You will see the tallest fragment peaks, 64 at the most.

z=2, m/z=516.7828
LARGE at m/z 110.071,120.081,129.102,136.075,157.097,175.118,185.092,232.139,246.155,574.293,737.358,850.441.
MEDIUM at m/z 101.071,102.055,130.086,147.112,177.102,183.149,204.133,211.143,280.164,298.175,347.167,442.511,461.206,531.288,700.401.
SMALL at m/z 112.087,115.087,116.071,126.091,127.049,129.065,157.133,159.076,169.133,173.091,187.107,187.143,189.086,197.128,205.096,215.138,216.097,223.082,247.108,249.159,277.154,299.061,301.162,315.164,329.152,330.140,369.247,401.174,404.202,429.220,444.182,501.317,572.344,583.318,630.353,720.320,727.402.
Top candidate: GFQGAAGGVIR (very likely, 95%)
Modified residues: none | Formula: C45H73N15O13 | Mass error: -0.2 ppm | Intensity explained: 17% | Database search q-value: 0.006 | Protein: Ribonucleoside-diphosphate reductase (HMPREF9195_01851, A0AA87NP43) | Stretches of unproven order: G1-F2, G4-A5, G7-I10
Explained peaks: 101.071: immonium Q, 112.087: immonium R-NH3, 120.081: immonium F, 175.118: y1+, 177.102: a2+, 205.096: b2+, 444.182: b5-NH3+, 461.206: b5+, 501.317: y5+, 572.344: y6+, 700.401: y8+

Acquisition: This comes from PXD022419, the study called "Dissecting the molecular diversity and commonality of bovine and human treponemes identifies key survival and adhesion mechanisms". Conditions of this sample: material: cell pellet. Peptides were generated by digestion with trypsin. Recorded on Q Exactive.